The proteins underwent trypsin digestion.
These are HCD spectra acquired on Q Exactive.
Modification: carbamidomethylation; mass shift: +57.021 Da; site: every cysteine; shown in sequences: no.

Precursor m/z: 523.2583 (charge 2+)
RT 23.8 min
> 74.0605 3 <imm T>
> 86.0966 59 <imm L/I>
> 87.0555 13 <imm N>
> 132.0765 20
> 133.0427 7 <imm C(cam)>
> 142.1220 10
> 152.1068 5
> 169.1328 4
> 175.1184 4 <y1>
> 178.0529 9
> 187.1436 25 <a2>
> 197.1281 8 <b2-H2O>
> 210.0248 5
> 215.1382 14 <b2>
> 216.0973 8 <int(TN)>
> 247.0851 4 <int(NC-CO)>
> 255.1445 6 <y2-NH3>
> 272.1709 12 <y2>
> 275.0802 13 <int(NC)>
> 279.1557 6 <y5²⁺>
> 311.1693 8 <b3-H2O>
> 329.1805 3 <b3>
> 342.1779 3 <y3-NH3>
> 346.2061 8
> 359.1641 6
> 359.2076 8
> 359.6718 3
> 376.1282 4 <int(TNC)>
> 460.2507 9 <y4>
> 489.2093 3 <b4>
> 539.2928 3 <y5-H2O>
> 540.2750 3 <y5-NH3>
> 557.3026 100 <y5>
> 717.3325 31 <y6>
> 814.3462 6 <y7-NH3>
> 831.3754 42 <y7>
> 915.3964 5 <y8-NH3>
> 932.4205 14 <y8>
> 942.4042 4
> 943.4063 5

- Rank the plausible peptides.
  LTNCPTSPR, probability 99%